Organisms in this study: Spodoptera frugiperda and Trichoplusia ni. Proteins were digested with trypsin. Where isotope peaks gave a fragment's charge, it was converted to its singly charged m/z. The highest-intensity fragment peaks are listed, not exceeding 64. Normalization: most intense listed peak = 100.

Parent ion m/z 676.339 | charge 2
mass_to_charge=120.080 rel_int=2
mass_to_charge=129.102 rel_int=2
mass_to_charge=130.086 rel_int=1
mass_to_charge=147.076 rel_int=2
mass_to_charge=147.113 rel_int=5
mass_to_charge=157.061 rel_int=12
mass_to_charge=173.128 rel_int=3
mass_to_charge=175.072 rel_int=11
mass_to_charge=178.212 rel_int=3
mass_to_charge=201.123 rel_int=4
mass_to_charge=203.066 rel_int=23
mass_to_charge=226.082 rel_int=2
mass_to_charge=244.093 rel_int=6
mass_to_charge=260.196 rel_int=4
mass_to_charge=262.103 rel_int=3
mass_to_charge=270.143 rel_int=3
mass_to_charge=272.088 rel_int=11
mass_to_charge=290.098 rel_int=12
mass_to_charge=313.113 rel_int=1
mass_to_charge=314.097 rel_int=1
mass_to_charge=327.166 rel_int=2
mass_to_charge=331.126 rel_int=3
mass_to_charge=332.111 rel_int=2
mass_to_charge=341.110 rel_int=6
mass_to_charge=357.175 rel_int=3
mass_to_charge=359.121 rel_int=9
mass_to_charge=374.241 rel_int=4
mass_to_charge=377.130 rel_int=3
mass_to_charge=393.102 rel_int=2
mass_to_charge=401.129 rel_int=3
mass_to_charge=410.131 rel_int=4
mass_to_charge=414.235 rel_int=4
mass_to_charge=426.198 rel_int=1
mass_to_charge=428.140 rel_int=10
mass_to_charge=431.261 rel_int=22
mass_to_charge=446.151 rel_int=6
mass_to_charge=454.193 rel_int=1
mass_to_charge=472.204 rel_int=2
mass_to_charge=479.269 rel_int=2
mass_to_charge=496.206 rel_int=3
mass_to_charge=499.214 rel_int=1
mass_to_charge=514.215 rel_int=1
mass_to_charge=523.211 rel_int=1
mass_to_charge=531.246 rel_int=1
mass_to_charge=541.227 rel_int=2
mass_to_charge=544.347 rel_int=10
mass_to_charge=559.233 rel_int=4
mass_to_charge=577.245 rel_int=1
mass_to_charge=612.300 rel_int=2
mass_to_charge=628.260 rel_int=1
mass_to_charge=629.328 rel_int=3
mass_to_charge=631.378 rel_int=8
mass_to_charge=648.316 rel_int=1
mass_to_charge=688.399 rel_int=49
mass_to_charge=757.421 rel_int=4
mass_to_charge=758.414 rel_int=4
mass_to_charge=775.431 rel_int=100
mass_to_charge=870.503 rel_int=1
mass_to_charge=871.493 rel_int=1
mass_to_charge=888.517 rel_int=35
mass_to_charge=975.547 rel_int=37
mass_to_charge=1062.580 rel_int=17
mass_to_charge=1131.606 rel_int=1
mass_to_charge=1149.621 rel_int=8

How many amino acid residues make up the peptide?
Residues: 14.

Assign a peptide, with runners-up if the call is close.
SDSSSLSGSIGNLK
Confidence: 99%

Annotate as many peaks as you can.
147.11: y1 +K | 260.20: y2 +L | 374.24: y3 +N | 431.26: y4 +G | 544.35: y5 +I | 631.38: y6 +S | 688.40: y7 +G | 775.43: y8 +S | 888.52: y9 +L | 975.55: y10 +S | 1062.58: y11 +S | 1149.62: y12 +S | 203.07: b2 +SD | 290.10: b3 +S | 377.13: b4 +S | 577.25: b6 +SL | 129.10: y1-H2O | 130.09: y1-NH3 | 414.24: y4-NH3 | 757.42: y8-H2O | 870.50: y9-H2O | 871.49: y9-NH3 | 479.27: y10-H2O²⁺ | 1131.61: y12-H2O | 272.09: b3-H2O | 359.12: b4-H2O | 446.15: b5-H2O | 559.23: b6-H2O | 175.07: a2 | 262.10: a3 | 173.13: internal SL-CO | 201.12: internal SL

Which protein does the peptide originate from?
Rab11 family-interacting protein 2 (LOC118274232, A0A2H1WBY4, Spodoptera frugiperda), residues 192 to 205; number of other genes with the same peptide: 1.

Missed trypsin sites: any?
Count: 0.